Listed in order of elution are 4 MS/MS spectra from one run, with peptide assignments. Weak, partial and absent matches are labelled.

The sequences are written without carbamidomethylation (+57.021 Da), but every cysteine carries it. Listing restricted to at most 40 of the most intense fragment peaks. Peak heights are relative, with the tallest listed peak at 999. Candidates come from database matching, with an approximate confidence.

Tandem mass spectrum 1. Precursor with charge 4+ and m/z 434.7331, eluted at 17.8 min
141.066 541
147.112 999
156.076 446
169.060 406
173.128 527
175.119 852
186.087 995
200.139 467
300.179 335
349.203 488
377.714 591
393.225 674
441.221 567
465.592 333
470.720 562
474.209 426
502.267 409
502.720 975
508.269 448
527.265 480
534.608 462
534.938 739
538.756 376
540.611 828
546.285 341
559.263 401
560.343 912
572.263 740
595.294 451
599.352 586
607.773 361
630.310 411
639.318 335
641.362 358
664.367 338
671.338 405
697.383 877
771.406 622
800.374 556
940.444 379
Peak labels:
147.11	y1
349.20	y6++
377.71	y7++
508.27	y14+++
546.29	y15+++
560.34	y5
697.38	y13++
Hits:
#1 VNELRPGTN(deam)GHSLNVK (45%)
#2 VN(deam)ELRPGTNGHSLNVK (10%)
Positional isomers that this scan does not fully resolve.

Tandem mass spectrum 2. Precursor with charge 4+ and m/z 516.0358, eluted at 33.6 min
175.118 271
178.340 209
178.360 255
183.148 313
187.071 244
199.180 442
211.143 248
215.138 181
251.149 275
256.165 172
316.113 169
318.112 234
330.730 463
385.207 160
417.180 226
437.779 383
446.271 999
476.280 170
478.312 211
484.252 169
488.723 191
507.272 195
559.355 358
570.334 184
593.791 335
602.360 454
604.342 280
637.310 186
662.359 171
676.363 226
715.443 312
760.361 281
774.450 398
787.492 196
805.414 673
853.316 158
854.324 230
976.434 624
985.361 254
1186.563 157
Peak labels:
211.14	b2-NH3
385.21	internal SPIS
437.78	b8++
478.31	b4
484.25	y4
488.72	y8++
593.79	y10++
637.31	y11++
760.36	y6
976.43	y8
1186.56	y10
Hits:
#1 VKLHPIVSPISEFEHAEK picked at isotope +1 (90%)
Theoretical neutral mass: 2059.1102 Da
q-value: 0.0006
Order taken from the database: V1-H4, P5-V7, P9-I10, S11-E12, F13-E14, H15-K18

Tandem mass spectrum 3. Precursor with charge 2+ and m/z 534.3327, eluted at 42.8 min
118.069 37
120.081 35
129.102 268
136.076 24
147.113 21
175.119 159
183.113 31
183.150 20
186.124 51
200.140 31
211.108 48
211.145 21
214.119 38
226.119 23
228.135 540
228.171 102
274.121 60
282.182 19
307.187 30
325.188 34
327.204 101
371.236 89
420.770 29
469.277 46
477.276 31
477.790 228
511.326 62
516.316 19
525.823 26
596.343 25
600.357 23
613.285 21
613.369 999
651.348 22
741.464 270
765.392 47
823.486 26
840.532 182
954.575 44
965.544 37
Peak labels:
175.12	y1
183.15	internal PL-CO
186.12	internal NV-CO
200.14	a2
211.11	b2-NH3
211.15	internal PL
214.12	internal NV
228.14	b2
228.17	internal VK
307.19	y5++
327.20	b3
371.24	y6++
420.77	y7++
469.28	y8-NH3++
477.79	y8++
516.32	y4
525.82	parent-NH3++
596.34	y5-NH3
613.37	y5
741.46	y6
840.53	y7
954.58	y8
Hits:
#1 INVKPLIDR (99%)
Theoretical neutral mass: 1066.6499 Da
Precursor error: +0.9 ppm
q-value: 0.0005
Specificity: one end was not made by the enzyme
Order taken from the database: L6-D8

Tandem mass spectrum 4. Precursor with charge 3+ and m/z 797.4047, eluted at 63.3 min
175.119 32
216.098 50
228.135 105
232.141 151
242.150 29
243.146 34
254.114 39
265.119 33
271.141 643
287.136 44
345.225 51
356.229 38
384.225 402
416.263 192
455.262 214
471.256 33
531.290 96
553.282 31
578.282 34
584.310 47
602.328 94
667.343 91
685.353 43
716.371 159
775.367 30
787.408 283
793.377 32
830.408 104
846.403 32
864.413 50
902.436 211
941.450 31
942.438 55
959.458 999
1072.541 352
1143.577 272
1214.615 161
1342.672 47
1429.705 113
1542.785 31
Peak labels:
175.12	y1
216.10	internal SQ
232.14	y2
242.15	internal QL
243.15	a2
254.11	b2-NH3
265.12	internal TY
271.14	b2
287.14	internal SQA
345.23	y3
356.23	a3
384.23	b3
416.26	y4
455.26	b4
531.29	y5
584.31	b5
602.33	y6
667.34	b6-H2O
685.35	b6
716.37	y7
787.41	y8
830.41	b7-H2O
902.44	y9
941.45	y10-H2O
942.44	y10-NH3
959.46	y10
1072.54	y11
1143.58	y12
1214.62	y13
1342.67	y14
1429.71	y15
1542.79	y16
Hits:
#1 (carb)-VQLAETYLSQAALGDANADAIGR (85%)
Theoretical neutral mass: 2389.1874 Da
Precursor error: +2.0 ppm
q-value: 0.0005
Order taken from the database: V1-Q2

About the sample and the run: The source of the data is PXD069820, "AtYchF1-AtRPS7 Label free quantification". Source organism: Arabidopsis thaliana. Label-free proteomics of Arabidopsis seedlings overexpressing AtYchF1 or AtRPS7 in their respective knockdown mutant backgrounds. Lines expressing interaction-deficient mutant forms are included to assess the functional significance of the YchF1–RPS7 interaction, with Columbia wild type as a control. Total protein from 11-day-old whole seedlings, chloroform-methanol precipitation, urea lysis, DTT/iodoacetamide, overnight tryptic digestion, C18 desalting; label-free LC-MS/MS on an Orbitrap Fusion Lumos. The sample: material: whole seedlings; time: 11 days old. Protease: trypsin. Precursors were fragmented using HCD; instrument: Orbitrap Fusion Lumos.